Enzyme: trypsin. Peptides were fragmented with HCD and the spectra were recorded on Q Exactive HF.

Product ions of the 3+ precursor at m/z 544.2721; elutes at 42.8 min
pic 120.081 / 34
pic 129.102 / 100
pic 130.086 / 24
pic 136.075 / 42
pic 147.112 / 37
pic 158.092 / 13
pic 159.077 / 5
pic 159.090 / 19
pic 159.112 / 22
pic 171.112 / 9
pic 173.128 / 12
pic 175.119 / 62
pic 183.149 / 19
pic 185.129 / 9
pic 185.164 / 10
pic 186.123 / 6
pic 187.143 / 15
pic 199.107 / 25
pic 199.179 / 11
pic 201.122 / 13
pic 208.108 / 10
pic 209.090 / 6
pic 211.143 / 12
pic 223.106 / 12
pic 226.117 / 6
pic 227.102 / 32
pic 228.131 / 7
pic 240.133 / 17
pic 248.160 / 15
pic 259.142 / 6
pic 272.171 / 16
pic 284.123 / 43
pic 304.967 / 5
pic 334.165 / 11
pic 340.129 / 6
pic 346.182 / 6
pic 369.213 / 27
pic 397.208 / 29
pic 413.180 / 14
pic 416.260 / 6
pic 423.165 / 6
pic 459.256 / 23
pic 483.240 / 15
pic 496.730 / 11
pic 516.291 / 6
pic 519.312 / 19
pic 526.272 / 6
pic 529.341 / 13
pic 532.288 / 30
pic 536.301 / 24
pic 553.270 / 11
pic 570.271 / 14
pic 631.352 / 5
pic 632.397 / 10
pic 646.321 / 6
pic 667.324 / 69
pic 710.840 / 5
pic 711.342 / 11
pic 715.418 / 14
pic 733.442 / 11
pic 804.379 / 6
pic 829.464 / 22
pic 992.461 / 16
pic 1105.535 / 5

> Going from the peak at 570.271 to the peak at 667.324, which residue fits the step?
Observed difference: 97.053. Matching residue: proline (P). Residue mass: 97.053.

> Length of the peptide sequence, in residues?
14 residues long.

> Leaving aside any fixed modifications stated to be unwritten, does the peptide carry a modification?
No, none to report.

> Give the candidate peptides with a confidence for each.
LPEWLSTHPSHGNR (confidence 99%)

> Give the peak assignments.
y1-NH3	158.09
imm(W)	159.09
y1	175.12
a2	183.15
b2	211.14
y6++	334.17
y3	346.18
int. PEW	413.18
y4	483.24
y9++	496.73
b4	526.27
y10++	553.27
y5	570.27
y11++	646.32
y6	667.32
y12++	710.84
y7	804.38
y9	992.46
y10	1105.54

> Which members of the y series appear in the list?
y1, y3, y4, y5, y6, y7, y9, y10, y11 and y12.

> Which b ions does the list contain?
b2 and b4.

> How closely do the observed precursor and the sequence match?
The calculated m/z is 544.2743, so the error is -4.1 ppm.

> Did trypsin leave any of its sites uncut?
Missed cleavages: none.